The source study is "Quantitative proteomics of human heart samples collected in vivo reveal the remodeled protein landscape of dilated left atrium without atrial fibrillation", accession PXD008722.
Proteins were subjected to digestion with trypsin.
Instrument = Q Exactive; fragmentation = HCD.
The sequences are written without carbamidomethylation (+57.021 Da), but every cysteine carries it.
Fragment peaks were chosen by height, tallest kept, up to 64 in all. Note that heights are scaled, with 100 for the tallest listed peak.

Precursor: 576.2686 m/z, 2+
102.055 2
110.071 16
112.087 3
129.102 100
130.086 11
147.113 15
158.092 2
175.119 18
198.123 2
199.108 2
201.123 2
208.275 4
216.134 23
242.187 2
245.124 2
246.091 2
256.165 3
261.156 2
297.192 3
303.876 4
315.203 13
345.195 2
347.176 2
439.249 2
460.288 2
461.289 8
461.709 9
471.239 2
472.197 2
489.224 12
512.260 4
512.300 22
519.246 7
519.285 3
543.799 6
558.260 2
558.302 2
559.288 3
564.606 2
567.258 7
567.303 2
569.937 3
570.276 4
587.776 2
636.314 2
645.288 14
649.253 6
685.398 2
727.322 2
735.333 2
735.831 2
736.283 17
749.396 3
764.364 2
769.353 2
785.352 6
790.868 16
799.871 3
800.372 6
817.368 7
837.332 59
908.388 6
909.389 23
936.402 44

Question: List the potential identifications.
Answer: {"SKVTSCPGCR": "very strong, 99%"}

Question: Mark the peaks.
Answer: 837.332 = y7; 936.402 = y8; 216.134 = b2; 175.119 = y1; 736.283 = y6; 315.203 = b3; 489.224 = y4; 567.258 = parent-H2O^2; 649.253 = y5; 297.192 = b3-H2O; 112.087 = Imm-R-NH3; 199.108 = b2-NH3; 472.197 = y4-NH3; 198.123 = b2-H2O; 158.092 = y1-NH3